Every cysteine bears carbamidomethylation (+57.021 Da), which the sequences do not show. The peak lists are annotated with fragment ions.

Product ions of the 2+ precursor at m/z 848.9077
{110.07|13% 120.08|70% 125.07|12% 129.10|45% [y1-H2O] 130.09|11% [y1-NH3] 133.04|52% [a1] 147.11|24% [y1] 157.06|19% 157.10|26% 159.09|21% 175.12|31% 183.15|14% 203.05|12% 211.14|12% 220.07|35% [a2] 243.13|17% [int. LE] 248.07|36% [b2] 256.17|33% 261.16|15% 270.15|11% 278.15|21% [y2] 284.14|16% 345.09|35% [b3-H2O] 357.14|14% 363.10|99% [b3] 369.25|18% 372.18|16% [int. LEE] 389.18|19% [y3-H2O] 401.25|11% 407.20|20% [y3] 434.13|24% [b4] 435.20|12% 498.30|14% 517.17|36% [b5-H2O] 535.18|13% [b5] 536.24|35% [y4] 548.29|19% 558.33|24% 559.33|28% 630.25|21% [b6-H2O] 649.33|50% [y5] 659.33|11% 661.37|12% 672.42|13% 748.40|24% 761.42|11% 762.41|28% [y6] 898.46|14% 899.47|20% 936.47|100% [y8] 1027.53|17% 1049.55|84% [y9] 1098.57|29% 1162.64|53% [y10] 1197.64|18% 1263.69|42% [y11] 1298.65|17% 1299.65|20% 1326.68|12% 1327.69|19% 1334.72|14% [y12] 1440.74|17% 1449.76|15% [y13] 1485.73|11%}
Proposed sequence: CSDATLLSSLLEEMK - almost certain, 99%
PTMs: only the fixed ones | Calculated monoisotopic mass: 1695.8059 Da | Share of listed intensity explained: 57% | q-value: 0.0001 | Source protein: AP-3 complex subunit delta-1 (Ap3d1, O54774) | Precursor neutral mass: 1695.801 Da

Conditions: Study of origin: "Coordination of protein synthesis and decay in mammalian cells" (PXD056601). The sample was taken from Mus musculus. The proteins were cleaved with trypsin. For these measurements the instrument was Orbitrap Exploris 480 and fragmentation was done by HCD.